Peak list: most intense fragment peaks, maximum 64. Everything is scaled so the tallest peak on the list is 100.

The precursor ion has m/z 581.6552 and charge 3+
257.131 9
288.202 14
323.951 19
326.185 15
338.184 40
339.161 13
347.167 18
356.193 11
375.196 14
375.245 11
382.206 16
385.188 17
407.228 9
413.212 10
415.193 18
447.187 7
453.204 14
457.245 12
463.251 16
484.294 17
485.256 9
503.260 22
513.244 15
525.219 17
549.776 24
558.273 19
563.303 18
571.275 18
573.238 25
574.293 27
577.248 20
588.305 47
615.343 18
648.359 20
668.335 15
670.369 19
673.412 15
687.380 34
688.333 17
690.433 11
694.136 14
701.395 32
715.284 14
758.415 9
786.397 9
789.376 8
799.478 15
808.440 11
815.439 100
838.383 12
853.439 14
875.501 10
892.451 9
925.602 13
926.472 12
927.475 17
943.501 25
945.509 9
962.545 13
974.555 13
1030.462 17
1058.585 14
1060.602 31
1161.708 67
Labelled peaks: 288.202 = y2, 588.305 = y5, 701.395 = y6, 758.415 = y7, 815.439 = y8, 943.501 = y9, 356.193 = b3, 503.260 = b4, 574.293 = b5, 687.380 = b6, 457.245 = y4-NH3, 571.275 = y5-NH3, 926.472 = y9-NH3, 463.251 = y9-H2O++, 338.184 = b3-H2O, 339.161 = b3-NH3, 485.256 = b4-H2O
Peptide: QNLFAIIQGGLNADLR - almost certain, 99%
PTMs: none
Chemical formula: C77H127N23O23
Precursor mass error: -2.1 ppm
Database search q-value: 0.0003
From protein: Queuine tRNA-ribosyltransferase catalytic subunit 1 (Qtrt1, Q9JMA2)
Species: Mus musculus
Order taken from the database: Q1-L3, N12-D14, L15-R16

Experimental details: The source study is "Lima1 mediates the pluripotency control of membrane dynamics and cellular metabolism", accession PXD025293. The specimen is from Mus musculus. The proteins underwent trypsin digestion. Source instrument: timsTOF Pro. Charge deconvolution was applied to those fragments whose charge was readable.